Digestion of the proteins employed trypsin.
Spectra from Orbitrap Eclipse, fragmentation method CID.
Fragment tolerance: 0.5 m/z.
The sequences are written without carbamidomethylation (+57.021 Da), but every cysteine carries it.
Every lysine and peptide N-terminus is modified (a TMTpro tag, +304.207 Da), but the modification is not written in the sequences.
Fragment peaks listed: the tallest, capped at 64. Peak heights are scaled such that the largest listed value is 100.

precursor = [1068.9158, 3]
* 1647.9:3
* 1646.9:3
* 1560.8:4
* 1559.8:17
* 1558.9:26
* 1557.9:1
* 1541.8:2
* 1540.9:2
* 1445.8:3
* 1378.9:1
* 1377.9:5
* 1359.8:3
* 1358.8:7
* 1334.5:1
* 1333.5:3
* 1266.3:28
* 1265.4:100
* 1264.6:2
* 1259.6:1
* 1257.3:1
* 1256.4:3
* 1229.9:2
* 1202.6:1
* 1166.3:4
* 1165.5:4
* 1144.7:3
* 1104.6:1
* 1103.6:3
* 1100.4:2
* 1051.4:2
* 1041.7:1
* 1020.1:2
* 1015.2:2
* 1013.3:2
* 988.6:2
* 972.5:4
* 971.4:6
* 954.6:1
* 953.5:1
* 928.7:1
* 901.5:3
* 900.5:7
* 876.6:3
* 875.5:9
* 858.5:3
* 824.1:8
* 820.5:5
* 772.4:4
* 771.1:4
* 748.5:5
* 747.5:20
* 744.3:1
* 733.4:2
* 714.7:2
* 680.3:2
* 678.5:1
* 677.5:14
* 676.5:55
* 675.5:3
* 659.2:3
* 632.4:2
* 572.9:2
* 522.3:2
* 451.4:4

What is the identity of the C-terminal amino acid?
K (lysine).

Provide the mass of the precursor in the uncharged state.
3203.726 Da, calculated as (m/z − 1.00728) × 3.

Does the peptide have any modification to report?
No modification to report.

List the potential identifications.
  VEVTSPNLDVSLPSMEVDIQAPGAK, 0.99

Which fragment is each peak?
y1 (451.4), y2 (522.3), y4 (676.5), y5 (747.5), y6 (875.5), y7 (988.6), y8 (1103.6), y13 (1646.9), y13++ (824.1), b3 (632.4), b4 (733.4), b5 (820.5), b10 (1358.8), b12 (1558.9), b19++ (1165.5), b20++ (1229.9), b21++ (1265.4), b24++ (1377.9), y6-NH3 (858.5), b12-H2O (1540.9), b12-H2O++ (771.1), y4 iso1 (677.5), y5 iso1 (748.5), y6 iso1 (876.6), y8 iso1 (1104.6), b10 iso1 (1359.8), b12 iso1 (1559.8), y13 iso1 (1647.9)

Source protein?
Protein AHNAK2 (AHNAK2, Q8IVF2), residues 4415 to 4439.

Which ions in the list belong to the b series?
b3, b4, b5, b10, b12, b19, b20, b21 and b24.